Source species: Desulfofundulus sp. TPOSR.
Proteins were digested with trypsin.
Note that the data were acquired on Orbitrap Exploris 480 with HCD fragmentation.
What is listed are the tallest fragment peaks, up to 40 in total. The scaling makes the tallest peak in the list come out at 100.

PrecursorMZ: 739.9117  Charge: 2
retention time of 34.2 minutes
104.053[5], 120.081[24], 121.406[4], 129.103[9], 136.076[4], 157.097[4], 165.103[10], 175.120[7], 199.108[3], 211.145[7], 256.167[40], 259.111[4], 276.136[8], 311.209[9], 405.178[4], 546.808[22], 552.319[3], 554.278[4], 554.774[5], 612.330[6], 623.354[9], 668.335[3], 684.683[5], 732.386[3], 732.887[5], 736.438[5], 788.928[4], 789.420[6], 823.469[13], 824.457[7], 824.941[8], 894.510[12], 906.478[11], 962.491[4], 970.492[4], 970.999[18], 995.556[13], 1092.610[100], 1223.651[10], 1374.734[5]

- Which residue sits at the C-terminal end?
  Arginine, i.e. R.

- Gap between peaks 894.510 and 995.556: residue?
  Here the gap is 101.046, a match for threonine (T) with its residue mass of 101.048.

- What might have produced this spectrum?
  1. VGVMPTASIAYLTR [99%]

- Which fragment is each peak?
  imm. M at 104.053 | a2 at 129.103 | imm. Y at 136.076 | b2 at 157.097 | y1 at 175.120 | internal PT at 199.108 | b3 at 256.167 | y10++ at 546.808 | y4 at 552.319 | y11++ at 612.330 | y5 at 623.354 | y6 at 736.438 | y7 at 823.469 | y8 at 894.510 | y9 at 995.556 | y10 at 1092.610 | y11 at 1223.651

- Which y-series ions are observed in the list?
  y1, y4, y5, y6, y7, y8, y9, y10 and y11.

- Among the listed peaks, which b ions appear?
  b2 and b3.